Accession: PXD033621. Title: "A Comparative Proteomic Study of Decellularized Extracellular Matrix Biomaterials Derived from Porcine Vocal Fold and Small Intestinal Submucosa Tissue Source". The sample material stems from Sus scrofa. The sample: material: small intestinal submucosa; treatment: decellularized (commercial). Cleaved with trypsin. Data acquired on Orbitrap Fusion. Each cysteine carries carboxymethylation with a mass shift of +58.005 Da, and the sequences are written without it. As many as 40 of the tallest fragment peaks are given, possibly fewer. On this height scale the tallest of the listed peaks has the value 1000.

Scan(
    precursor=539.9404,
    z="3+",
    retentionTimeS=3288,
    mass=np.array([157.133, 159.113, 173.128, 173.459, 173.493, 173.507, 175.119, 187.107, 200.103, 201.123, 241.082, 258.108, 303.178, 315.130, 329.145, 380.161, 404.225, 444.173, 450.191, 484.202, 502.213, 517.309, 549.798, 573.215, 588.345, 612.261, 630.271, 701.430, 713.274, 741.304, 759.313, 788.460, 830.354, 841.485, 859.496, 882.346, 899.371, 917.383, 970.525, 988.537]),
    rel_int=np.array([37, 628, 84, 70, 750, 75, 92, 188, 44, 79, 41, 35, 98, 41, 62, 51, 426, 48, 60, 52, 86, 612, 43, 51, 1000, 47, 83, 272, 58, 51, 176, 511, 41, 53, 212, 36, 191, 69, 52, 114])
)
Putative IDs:
1. SVEDAQEASLALTQR (confidence 99%)
PTMs: none
Chemical formula: C66H112N20O27
Theoretical neutral mass: 1616.8006 Da
Error: -0.7 ppm
Matched intensity: 82%
Cleavages seen: 11 of 14
What each peak is: a2 = 159.113; int SL-CO = 173.128; y1 = 175.119; b2 = 187.107; int AQ = 200.103; int SL = 201.123; int QE = 258.108; y2 = 303.178; int DAQ = 315.130; int AQE = 329.145; y3 = 404.225; int EDAQ = 444.173; b5-H2O = 484.202; b5 = 502.213; y4 = 517.309; y10-H2O 2+ = 549.798; y5 = 588.345; b6-H2O = 612.261; b6 = 630.271; y6 = 701.430; b7-H2O = 741.304; b7 = 759.313; y7 = 788.460; b8 = 830.354; y8-H2O = 841.485; y8 = 859.496; b9-H2O = 899.371; b9 = 917.383; y9-H2O = 970.525; y9 = 988.537